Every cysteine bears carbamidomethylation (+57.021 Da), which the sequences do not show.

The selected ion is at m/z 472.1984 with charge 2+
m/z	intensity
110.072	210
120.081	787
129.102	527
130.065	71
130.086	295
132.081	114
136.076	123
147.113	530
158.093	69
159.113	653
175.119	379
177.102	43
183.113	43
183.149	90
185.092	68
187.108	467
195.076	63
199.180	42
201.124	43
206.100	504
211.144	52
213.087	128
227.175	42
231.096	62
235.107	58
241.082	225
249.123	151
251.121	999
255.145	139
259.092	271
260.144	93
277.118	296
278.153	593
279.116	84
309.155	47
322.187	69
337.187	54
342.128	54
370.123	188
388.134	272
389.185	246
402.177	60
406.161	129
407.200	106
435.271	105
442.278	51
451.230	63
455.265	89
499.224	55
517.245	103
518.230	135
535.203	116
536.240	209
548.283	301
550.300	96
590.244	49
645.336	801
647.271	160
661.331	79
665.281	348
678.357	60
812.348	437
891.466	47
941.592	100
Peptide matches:
* MFEEEMK	secure, 99%
Mods: none
Chemical formula: C40H62N8O14S2
Monoisotopic mass: 942.3827 Da
Precursor error: -0.5 ppm
Bond coverage: 6 of 6
Neutral mass: 942.382 Da
Peak annotations: 251.121 is a2; 120.081 is immonium F; 278.153 is y2; 147.113 is y1; 129.102 is y1-H2O; 812.348 is y6; 665.281 is y5; 130.086 is y1-NH3; 388.134 is internal EEE; 389.185 is y3-H2O; 536.240 is y4; 370.123 is internal EEE-H2O; 647.271 is y5-H2O; 518.230 is y4-H2O; 406.161 is internal FEE; 535.203 is internal FEEE; 407.200 is y3; 260.144 is y2-H2O; 279.116 is b2

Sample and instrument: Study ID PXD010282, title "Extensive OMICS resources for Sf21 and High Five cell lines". Species listed for the study: Spodoptera frugiperda and Trichoplusia ni. Recorded for this sample: strain: Sf21; material: cells; extract: tryptic peptides, high pH reversed-phase prefractionated; method: MaxQuant Andromeda peak list, HCD FTMS. Cleavage enzyme: trypsin. Fragment m/z values are singly charged equivalents where a charge could be assigned, and as recorded otherwise.